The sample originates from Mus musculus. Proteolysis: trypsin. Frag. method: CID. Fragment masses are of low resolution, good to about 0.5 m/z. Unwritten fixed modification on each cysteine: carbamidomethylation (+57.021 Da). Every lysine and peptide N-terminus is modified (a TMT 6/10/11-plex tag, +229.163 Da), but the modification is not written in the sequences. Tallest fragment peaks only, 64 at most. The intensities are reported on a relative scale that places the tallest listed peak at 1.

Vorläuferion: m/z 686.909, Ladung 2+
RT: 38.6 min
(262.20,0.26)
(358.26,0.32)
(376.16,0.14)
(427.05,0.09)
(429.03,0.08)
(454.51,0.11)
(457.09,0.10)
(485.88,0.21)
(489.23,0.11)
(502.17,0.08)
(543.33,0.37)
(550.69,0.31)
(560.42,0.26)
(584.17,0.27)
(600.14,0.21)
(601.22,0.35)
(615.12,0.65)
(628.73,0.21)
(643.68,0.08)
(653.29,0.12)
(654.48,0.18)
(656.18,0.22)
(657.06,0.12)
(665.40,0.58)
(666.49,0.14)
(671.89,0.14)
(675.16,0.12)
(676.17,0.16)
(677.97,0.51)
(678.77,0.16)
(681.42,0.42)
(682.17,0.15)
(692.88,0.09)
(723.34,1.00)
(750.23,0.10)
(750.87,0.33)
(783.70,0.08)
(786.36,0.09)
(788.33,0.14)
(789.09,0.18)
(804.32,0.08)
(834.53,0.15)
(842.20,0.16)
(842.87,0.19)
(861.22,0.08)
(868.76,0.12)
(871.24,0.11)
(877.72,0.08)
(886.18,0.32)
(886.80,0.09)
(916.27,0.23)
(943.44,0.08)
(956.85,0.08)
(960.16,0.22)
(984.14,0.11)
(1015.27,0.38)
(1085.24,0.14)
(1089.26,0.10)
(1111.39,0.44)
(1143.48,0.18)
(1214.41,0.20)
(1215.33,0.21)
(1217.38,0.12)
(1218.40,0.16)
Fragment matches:
  502.17 y4
  788.33 y7
  916.27 y8
  1015.27 y9
  358.26 b1
  457.09 b2
  871.24 b6
  1085.24 b8
  656.18 y6-H2O
  682.17 b4-NH3
  429.03 a2
  677.97 parent-H2O²⁺
  657.06 y6-H2O isotope
Ranked matches:
#1 QVQNTAITLR, 98%
Formula: C56[13C]4H106N17[15N]O18 | Monoisotopic mass: 1371.8037 Da | Bond coverage: 5 of 9 | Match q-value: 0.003 | Precursor neutral mass: 1371.803 Da | Order not shown by the fragments: N4-A6, I7-T8, L9-R10